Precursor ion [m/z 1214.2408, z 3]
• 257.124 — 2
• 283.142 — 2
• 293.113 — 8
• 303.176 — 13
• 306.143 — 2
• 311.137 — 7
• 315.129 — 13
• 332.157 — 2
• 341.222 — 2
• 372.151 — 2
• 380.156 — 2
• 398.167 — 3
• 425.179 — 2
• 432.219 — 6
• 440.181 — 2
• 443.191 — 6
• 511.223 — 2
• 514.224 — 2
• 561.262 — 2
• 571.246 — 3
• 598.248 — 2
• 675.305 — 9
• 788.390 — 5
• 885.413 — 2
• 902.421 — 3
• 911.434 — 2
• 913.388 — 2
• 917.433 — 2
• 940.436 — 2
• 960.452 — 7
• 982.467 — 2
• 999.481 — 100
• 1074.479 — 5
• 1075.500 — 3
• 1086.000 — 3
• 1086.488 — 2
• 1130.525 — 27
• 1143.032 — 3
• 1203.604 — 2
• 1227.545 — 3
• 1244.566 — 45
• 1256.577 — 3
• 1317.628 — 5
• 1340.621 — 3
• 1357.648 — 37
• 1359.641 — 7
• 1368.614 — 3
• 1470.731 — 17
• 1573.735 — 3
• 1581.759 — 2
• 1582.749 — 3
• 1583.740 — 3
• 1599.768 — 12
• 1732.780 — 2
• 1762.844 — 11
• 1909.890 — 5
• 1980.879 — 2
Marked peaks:
m/z 303.176: y2
m/z 432.219: y3
m/z 561.262: y4
m/z 675.305: y5
m/z 788.390: y6
m/z 902.421: y7
m/z 999.481: y8
m/z 1130.525: y9
m/z 1244.566: y10
m/z 1357.648: y11
m/z 1470.731: y12
m/z 1599.768: y13
m/z 1762.844: y14
m/z 1909.890: y15
m/z 315.129: b3
m/z 443.191: b4
m/z 571.246: b5
m/z 960.452: b8
m/z 1317.628: b11
m/z 1573.735: b13
m/z 1086.000: b18++
m/z 885.413: y7-NH3
m/z 982.467: y8-NH3
m/z 1227.545: y10-NH3
m/z 1340.621: y11-NH3
m/z 1581.759: y13-H2O
m/z 1582.749: y13-NH3
m/z 425.179: b4-H2O
m/z 257.124: internal-QQ
m/z 283.142: internal-FY-CO
m/z 293.113: internal-YE
m/z 306.143: internal-SAF
m/z 311.137: internal-FY
m/z 372.151: internal-DQQ
m/z 440.181: internal-FYE
m/z 1583.740: y13-NH3 13C
Possible sequences: {"(+57.02)-ADAQQNKFNKDQQSAFYEILNMPNLNEEQR": "70%"}
Neutral mass: 3639.701 Da

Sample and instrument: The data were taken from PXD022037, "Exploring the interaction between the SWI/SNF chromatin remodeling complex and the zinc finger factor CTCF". Sample origin: Homo sapiens. The sample: strain: WiT49; material: cell lysate immunoprecipitate; genotype: CTCF overexpression; treatment: anti-CTCF immunoprecipitation; lysate pretreatment: none. The sample was digested using trypsin. The instrument was Q Exactive HF, and the fragmentation method was HCD.